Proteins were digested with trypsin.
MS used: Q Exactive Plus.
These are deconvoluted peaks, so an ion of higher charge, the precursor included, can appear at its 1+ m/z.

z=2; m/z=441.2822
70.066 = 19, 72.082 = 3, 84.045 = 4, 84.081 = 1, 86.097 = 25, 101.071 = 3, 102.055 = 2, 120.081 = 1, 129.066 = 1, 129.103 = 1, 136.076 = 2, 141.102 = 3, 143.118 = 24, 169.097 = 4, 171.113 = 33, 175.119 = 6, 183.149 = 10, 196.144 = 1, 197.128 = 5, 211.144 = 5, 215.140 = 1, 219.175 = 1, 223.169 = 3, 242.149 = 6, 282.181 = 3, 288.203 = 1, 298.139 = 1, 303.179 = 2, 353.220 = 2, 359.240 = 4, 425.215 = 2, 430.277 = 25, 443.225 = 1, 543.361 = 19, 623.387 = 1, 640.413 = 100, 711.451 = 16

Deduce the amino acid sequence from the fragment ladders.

Precursor m/z 441.2822 at 2+ works out to 880.550 Da neutral mass.

Reading from the C-terminal end, the y series starts at water plus a proton (19.018):
y1 175.119: +156.101 = R
y2 288.203: +113.084 = L/I
y3 359.240: +71.037 = A
y4 430.277: +71.037 = A
y5 543.361: +113.084 = L/I
y6 640.413: +97.052 = P
y7 711.451: +71.038 = A
Intact peptide (MH+) less the final y ion: 170.11 = a gap that fits A + V, or G + L/I (order open)

b series | from N-terminus | start H+ (1.007):
b2 171.113: +170.106 = a gap that fits A + V, or G + L/I (order open)
b3 242.149: +71.036 = A

So far the sequence reads {170.106}APLAALR, with masses in place of the unread parts. Read L as L or I.

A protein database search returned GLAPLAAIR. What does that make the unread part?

170.106 = GL (calculated 170.106)
The whole peptide comes to 880.549 Da, against 880.550 measured.

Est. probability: 99%
Explained peaks:
70.066 → immonium P
86.097 → immonium L/I
141.102 → int AP-CO
143.118 → a2
169.097 → int AP
171.113 → b2
175.119 → y1
183.149 → int PL-CO
211.144 → int PL
242.149 → b3
282.181 → int LAP
288.203 → y2
353.220 → int APLA
359.240 → y3
430.277 → y4
543.361 → y5
623.387 → y6-NH3
640.413 → y6
711.451 → y7